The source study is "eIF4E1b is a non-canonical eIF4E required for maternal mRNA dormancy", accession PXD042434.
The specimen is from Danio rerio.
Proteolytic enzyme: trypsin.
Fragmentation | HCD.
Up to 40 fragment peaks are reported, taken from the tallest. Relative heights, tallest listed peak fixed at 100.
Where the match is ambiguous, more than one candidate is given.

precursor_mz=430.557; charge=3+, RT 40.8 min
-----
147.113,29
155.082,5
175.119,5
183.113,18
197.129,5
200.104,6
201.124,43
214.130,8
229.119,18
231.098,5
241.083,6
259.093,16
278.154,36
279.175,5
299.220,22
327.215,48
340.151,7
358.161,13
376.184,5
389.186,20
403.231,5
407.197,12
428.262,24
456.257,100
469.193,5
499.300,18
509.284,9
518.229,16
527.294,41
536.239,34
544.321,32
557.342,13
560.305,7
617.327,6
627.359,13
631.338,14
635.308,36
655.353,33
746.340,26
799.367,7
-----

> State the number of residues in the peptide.
11 residues long.

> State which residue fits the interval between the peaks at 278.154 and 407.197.
Difference 129.043, in line with glutamate (E) (residue mass 129.043).

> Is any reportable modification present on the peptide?
No, none to report.

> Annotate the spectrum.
{"147.113": "y1 +K", "278.154": "y2 +M", "407.197": "y3 +E", "536.239": "y4 +E", "635.308": "y5 +V", "214.130": "b2 +RG", "327.215": "b3 +L", "456.257": "b4 +E", "527.294": "b5 +A", "655.353": "b6 +Q", "389.186": "y3-H2O", "518.229": "y4-H2O", "746.340": "y6-NH3", "509.284": "b5-H2O", "299.220": "a3", "428.262": "a4", "499.300": "a5", "627.359": "a6", "200.104": "AQ internal", "201.124": "VE-CO internal", "229.119": "VE internal", "231.098": "EE-CO internal", "241.083": "EE-H2O internal", "259.093": "EE internal", "340.151": "VEE-H2O internal", "358.161": "VEE internal"}

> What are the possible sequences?
RGLEAQVEEMK
Confidence: 99%

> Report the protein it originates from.
Myosin-11a isoform X1 (myh11a, A0A8M9QFE6), residues 1542 to 1552.